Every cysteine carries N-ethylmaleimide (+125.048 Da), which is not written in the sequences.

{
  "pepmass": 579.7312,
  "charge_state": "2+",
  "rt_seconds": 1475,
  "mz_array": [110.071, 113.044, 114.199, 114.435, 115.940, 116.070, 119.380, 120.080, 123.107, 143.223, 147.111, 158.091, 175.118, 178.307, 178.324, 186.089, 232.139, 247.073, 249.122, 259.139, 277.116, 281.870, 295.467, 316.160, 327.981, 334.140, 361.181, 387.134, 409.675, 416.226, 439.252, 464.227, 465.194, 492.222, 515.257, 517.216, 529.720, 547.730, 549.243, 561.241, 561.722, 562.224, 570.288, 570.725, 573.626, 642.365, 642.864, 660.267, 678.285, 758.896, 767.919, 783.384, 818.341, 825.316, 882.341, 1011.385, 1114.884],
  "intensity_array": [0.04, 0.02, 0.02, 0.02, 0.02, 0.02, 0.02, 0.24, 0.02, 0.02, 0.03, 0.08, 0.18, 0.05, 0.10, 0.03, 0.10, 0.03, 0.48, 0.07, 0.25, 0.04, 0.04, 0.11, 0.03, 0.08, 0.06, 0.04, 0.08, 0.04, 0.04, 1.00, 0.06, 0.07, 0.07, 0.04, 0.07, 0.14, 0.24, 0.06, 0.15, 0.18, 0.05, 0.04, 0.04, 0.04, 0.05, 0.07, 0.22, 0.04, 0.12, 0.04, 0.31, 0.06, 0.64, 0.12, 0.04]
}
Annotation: 175.118 [y(1) +R], 232.139 [y(2) +G], 361.181 [y(3) +E], 492.222 [y(4) +M], 549.243 [y(5) +G], 678.285 [y(6) +E], 825.316 [y(7) +M(ox)], 882.341 [y(8) +G], 1011.385 [y(9) +E], 277.116 [b(2) +FE], 334.140 [b(3) +G], 158.091 [y(1)-NH3], 660.267 [y(6)-H2O], 818.341 [y(8)-CH4SO], 249.122 [a(2)], 547.730 [precursor-CH4SO^2+], 570.725 [precursor-H2O^2+], 120.080 [F immonium]
Best match: FEGM(ox)EGMEGR
Match confidence: 0.99
Molecular formula: C46H71N13O18S2
Theoretical neutral mass: 1157.4481 Da
Precursor error: -0.3 ppm
Cleavages seen: 9 of 9
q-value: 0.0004
Precursor neutral mass: 1157.448 Da
Residues whose order the peaks leave open: none

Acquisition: The study covers Yarrowia lipolytica and Rhodotorula toruloides. Sample conditions: strain: IFO0880; material: cells; method: label-free data-dependent acquisition, Orbitrap Fusion Lumos. Enzyme used for proteolysis: trypsin. The technique used to fragment the peptides was HCD.